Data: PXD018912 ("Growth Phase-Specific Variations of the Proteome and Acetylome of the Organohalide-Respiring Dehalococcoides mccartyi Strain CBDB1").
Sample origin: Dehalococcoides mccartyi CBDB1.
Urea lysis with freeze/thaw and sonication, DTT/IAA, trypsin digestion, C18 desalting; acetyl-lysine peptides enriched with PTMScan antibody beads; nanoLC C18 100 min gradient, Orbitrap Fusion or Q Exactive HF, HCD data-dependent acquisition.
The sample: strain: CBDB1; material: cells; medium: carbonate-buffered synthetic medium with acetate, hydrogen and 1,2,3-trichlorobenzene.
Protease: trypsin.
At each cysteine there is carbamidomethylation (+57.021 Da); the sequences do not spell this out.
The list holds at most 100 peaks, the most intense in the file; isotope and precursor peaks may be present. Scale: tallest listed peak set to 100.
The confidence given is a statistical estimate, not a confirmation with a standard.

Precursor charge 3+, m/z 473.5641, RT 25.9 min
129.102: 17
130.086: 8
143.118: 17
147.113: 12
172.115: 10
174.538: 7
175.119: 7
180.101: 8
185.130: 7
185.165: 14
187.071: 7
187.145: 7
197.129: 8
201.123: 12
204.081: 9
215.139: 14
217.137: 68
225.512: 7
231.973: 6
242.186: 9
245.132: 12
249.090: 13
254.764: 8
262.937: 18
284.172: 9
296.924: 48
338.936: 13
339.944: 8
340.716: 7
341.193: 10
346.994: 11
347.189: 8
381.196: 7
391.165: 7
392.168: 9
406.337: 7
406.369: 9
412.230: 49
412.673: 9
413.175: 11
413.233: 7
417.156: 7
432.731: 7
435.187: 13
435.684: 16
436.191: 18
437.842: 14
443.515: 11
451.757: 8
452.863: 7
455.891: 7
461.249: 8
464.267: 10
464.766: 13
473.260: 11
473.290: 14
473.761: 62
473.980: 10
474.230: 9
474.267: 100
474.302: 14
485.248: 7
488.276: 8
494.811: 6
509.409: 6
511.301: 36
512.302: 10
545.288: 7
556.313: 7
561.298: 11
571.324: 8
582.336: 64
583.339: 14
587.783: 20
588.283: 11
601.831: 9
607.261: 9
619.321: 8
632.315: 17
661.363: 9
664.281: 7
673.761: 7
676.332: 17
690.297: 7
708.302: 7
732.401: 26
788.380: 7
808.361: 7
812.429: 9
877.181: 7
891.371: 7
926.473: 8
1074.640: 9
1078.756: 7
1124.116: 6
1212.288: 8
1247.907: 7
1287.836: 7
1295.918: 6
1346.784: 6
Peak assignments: y1 147.11; y2 284.17; y3 341.19; y4 412.23; y5 511.30; y6 582.34; y8 812.43; y9 926.47; y11^2 587.78; b2 245.13; b3 392.17; b5 607.26; b6 708.30; y1-H2O 129.10; y1-NH3 130.09; y7-H2O^2 347.19; b6-H2O 690.30; a2 217.14; y4+i 413.23; y5+i 512.30; y6+i 583.34; y11^2+i 588.28
Best hit: MIM[+15.9949]TNTEAVAGHK
Chance of being right: 99%
Close rivals: none
PTMs: oxidation on M3
Precursor mass error: +0.8 ppm
Explained intensity: 30%
Backbone bonds with an ion: 11 of 12
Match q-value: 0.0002
Protein match: UPF0145 protein cbdbA1711 (cbdbA1711, Q3ZW73)
Protein's organism: Dehalococcoides mccartyi